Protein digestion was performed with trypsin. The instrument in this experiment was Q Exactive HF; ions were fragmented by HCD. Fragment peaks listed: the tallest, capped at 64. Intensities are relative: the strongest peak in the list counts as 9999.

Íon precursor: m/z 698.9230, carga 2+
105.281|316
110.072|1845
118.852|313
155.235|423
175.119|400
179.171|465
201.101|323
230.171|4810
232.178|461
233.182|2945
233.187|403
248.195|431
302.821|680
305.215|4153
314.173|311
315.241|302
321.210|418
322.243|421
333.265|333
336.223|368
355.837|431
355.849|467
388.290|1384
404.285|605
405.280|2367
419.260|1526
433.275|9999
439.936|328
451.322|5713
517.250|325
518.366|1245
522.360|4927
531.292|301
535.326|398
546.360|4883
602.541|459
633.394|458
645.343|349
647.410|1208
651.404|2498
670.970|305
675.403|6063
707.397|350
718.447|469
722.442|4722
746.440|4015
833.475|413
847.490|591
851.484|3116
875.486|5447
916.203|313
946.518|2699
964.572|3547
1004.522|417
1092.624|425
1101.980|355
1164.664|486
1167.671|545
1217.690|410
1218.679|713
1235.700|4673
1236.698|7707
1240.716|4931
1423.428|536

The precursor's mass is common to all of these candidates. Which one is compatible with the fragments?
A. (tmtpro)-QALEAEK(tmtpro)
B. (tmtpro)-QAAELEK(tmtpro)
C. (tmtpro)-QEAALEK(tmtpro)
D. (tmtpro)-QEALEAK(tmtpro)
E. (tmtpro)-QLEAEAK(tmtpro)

The answer is E, (tmtpro)-QLEAEAK(tmtpro).

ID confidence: 99%
Fragment annotation: 451.322 = y1, 522.360 = y2, 651.404 = y3, 722.442 = y4, 851.484 = y5, 964.572 = y6, 433.275 = b1, 546.360 = b2, 675.403 = b3, 746.440 = b4, 875.486 = b5, 946.518 = b6, 633.394 = y3-H2O, 833.475 = y5-H2O, 405.280 = a1, 518.366 = a2, 647.410 = a3, 718.447 = a4, 847.490 = a5, 314.173 = LEA internal, 305.215 = whole tag